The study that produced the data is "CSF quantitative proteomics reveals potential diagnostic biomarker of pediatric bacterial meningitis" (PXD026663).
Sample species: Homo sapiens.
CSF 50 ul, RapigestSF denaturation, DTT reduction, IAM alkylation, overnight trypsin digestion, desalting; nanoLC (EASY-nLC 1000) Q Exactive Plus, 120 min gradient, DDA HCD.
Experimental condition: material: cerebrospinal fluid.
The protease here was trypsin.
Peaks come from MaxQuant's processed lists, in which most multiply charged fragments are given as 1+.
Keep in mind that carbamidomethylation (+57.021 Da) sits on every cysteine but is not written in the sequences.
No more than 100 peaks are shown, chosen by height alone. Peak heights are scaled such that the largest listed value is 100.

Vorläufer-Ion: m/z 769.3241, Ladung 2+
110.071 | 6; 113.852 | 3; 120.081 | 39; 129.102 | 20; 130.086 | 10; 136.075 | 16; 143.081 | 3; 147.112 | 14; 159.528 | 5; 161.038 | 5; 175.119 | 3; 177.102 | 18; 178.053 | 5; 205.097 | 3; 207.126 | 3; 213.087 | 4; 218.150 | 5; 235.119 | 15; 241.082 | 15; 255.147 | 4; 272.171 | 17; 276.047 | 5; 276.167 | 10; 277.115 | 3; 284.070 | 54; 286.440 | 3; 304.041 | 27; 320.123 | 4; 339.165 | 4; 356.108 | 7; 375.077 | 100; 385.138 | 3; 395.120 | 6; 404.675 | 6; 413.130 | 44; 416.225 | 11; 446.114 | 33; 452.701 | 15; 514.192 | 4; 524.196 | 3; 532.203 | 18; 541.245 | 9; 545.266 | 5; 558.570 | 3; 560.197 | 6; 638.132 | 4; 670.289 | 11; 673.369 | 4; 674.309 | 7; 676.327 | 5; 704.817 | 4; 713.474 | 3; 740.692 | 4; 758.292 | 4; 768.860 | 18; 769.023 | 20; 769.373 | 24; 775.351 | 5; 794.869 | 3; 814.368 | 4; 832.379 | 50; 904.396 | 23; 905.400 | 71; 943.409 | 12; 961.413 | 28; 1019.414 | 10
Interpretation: QEDGFEGTEEGSPR
Confidence: very strong, 99%
Modifications: none | Formula: C62H92N18O28 | Calculated monoisotopic mass: 1536.6328 Da | Matched intensity: 28% | Cleavages seen: 8 of 13 | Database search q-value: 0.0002 | Source protein: Angiopoietin-related protein 2 (ANGPTL2, Q9UKU9) | Protein positions: 23-36 | Observed mass: 1536.634 Da | Termini: one end was not made by the enzyme
Fragment annotation: 120.081 [immonium F] | 175.119 [y1] | 241.082 [b2-NH3] | 255.147 [y2-NH3] | 272.171 [y2] | 320.123 [internal DGF] | 356.108 [b3-NH3] | 413.130 [b4-NH3] | 416.225 [y4] | 545.266 [y5] | 560.197 [b5-NH3] | 674.309 [y6] | 775.351 [y7] | 814.368 [y8-H2O] | 832.379 [y8] | 943.409 [y9-H2O] | 961.413 [y9]